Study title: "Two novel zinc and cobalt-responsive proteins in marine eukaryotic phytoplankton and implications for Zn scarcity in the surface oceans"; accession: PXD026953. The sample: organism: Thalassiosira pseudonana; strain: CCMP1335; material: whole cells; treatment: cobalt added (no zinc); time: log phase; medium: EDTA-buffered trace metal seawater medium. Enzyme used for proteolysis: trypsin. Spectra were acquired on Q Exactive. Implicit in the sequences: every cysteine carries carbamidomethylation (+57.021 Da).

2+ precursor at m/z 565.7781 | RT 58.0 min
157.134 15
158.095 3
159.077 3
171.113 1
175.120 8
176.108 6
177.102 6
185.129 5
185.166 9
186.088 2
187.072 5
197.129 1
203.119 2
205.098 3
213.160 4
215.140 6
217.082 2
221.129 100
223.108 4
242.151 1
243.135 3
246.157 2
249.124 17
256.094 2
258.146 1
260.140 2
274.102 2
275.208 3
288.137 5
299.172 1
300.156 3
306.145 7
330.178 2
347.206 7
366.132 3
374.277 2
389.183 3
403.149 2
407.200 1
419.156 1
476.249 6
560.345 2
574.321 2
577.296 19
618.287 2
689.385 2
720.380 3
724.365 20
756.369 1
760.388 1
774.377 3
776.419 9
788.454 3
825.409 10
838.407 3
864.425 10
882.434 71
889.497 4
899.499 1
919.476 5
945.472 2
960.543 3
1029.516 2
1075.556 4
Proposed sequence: TFGTFTETAR, 0.99
Elemental formula: C50H75N13O17
Calculated monoisotopic mass: 1129.5404 Da
Error: +1.1 ppm
Matched intensity: 68%
Backbone bonds with an ion: 8 of 9
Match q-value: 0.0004
Protein match: Mitochondrial carrier protein (THAPSDRAFT_25808, B8CG34)
Location: 212-221
Neutral mass: 1129.542 Da
Order taken from the database: T1-F2
Interpreted peaks: 175.120 y1, 246.157 y2, 347.206 y3, 476.249 y4, 577.296 y5, 724.365 y6, 825.409 y7, 882.434 y8, 249.124 b2, 306.145 b3, 158.095 y1-NH3, 330.178 y3-NH3, 864.425 y8-H2O, 288.137 b3-H2O, 389.183 b4-H2O, 221.129 a2, 159.077 int. GT, 177.102 int. FG-CO, 205.098 int. FG
Another precursor seems to contribute: ALGESYDAISEADVKK, charge 3, m/z 565.95; its peaks: 185.129 b2, 242.151 b3, 275.208 y2, 374.277 y3, 560.345 y5, 689.385 y6, 776.419 y7, 889.497 y8, 960.543 y9